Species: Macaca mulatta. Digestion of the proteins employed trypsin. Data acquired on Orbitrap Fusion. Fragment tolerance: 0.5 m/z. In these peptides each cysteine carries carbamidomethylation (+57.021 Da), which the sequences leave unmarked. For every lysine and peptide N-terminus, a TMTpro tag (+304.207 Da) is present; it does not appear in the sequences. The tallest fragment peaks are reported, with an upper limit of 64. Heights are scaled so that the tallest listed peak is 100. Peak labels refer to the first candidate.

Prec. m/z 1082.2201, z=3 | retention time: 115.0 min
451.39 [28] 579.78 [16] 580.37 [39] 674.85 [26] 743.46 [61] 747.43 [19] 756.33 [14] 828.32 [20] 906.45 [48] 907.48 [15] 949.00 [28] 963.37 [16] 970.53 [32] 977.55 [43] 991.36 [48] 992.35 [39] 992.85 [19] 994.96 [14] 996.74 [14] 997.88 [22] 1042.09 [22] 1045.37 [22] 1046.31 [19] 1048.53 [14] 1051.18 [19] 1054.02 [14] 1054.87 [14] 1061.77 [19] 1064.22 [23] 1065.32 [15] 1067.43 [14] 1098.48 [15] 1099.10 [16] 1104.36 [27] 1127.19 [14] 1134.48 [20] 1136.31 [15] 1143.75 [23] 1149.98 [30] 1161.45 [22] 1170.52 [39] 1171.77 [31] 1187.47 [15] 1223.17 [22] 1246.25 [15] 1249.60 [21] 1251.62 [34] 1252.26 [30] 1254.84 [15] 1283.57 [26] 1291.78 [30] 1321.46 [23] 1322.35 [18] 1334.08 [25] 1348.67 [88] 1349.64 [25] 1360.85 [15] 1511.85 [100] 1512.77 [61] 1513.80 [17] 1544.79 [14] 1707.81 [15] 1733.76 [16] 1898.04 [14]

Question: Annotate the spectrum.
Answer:
| m/z | ion |
|---|---|
| 451.39 | y1 |
| 580.37 | y2 |
| 743.46 | y3 |
| 906.45 | y4 |
| 977.55 | y5 |
| 1048.53 | y6 |
| 1291.78 | y8 |
| 949.00 | y13++ |
| 747.43 | b4 |
| 1348.67 | b10 |
| 674.85 | b10++ |
| 1511.85 | b11 |
| 756.33 | b11++ |
| 1707.81 | b13 |
| 1099.10 | b17++ |
| 1170.52 | b19++ |
| 1251.62 | b20++ |
| 1249.60 | b9 or y19++ |
| 907.48 | y4 13C |
| 1349.64 | b10 13C |
| 1512.77 | b11 13C |

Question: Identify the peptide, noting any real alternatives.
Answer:
1. TMPLGGDCIVYPVFVNEAAYYEK (0.99)